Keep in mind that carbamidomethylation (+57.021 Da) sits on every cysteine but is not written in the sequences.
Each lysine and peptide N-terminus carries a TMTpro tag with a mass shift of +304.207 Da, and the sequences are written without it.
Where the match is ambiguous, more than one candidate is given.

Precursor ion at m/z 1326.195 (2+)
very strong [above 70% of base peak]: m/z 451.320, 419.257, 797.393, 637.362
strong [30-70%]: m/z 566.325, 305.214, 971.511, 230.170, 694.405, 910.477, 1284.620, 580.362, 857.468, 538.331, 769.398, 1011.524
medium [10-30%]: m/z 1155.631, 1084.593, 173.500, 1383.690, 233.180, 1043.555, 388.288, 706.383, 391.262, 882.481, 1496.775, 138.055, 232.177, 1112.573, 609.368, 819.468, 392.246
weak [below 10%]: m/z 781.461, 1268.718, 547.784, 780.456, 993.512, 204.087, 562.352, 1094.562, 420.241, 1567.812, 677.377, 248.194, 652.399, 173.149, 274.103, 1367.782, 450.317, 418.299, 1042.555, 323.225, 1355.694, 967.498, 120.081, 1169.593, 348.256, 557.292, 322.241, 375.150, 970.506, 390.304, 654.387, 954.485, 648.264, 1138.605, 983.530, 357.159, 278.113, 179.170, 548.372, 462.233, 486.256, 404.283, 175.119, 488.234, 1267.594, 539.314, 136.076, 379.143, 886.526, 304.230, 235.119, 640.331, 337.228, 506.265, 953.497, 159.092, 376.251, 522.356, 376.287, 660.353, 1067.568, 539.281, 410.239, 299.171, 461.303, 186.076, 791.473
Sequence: NFACLTTGDVIAINYNEK, probability 90%
PTMs: only the fixed ones
Molecular formula: C105[13C]14H189N25[15N]4O36S
Share of listed intensity explained: 73%
Cleavages seen: 17 of 17
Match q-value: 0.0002
Order not shown by the fragments: none
Fragment matches:
120.081: imm(F)
136.076: imm(Y)
274.103: int TGD
278.113: int NY
299.171: int AIN
305.214: intact tag
375.150: int TTGD
379.143: int FAC
391.262: a1
419.257: b1
451.320: y1
462.233: int AINY
538.331: a2
562.352: y2-H2O
566.325: b2
580.362: y2
609.368: a3
637.362: b3
677.377: y3-NH3
694.405: y3
769.398: a4
797.393: b4
857.468: y4
882.481: a5
910.477: b5
953.497: y5-H2O
954.485: y5-NH3
971.511: y5
983.530: a6
993.512: b6-H2O
1011.524: b6
1067.568: y6-NH3
1084.593: y6
1094.562: b7-H2O
1112.573: b7
1138.605: y7-NH3
1155.631: y7
1169.593: b8
1267.594: b9-NH3
1268.718: y8
1284.620: b9
1355.694: a10
1367.782: y9
1383.690: b10
1496.775: b11
1567.812: b12

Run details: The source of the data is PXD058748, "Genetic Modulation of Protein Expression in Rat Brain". Source species: Rattus norvegicus. The sample: material: whole brain. Peptides were produced with trypsin as the protease. Instrument: Orbitrap Fusion, HCD.